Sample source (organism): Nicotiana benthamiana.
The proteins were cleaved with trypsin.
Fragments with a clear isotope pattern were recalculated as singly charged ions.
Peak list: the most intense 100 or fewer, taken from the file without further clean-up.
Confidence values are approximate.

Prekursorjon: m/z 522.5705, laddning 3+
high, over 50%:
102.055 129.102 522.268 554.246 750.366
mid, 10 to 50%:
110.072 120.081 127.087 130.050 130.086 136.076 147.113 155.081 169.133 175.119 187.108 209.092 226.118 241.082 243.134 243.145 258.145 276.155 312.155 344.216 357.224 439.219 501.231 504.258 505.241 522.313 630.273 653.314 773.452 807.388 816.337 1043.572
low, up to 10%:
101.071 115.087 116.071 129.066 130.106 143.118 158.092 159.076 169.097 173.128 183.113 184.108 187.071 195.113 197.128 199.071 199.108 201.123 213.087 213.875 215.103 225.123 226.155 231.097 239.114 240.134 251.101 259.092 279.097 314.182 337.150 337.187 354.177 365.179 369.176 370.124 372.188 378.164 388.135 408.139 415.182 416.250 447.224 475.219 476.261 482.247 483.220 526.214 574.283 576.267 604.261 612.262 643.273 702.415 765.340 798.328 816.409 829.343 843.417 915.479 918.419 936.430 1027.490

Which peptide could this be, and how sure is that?
NKEEEEGPVDYEK
P(correct): 99%

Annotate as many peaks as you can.
750.366 is y6, 554.246 is y4, 129.102 is y1-H2O, 102.055 is imm(E), 653.314 is y5, 807.388 is y7, 147.113 is y1, 439.219 is y3, 187.108 is internal VD-CO, 169.133 is internal PV-CO, 130.086 is y1-NH3, 630.273 is b5, 136.076 is imm(Y), 127.087 is internal GP-CO, 241.082 is internal EE-H2O, 312.155 is internal PVD, 155.081 is internal GP, 258.145 is y2-H2O, 243.145 is b2, 501.231 is b4, 276.155 is y2, 816.337 is b7, 226.118 is b2-NH3, 612.262 is b5-H2O, 372.188 is b3, 259.092 is internal EE, 251.101 is internal DY-CO, 279.097 is internal DY, 215.103 is internal VD, 483.220 is b4-H2O, 354.177 is b3-H2O, 197.128 is internal PV, 798.328 is b7-H2O, 604.261 is internal PVDYE, 369.176 is internal GPVD, 187.071 is internal EG, 378.164 is internal VDY, 475.219 is internal PVDY, 918.419 is y8-H2O, 408.139 is internal DYE, 370.124 is internal EEE-H2O, 936.430 is y8, 159.076 is internal EG-CO, 388.135 is internal EEE, 231.097 is internal EE-CO, 130.106 is y1-H2O iso1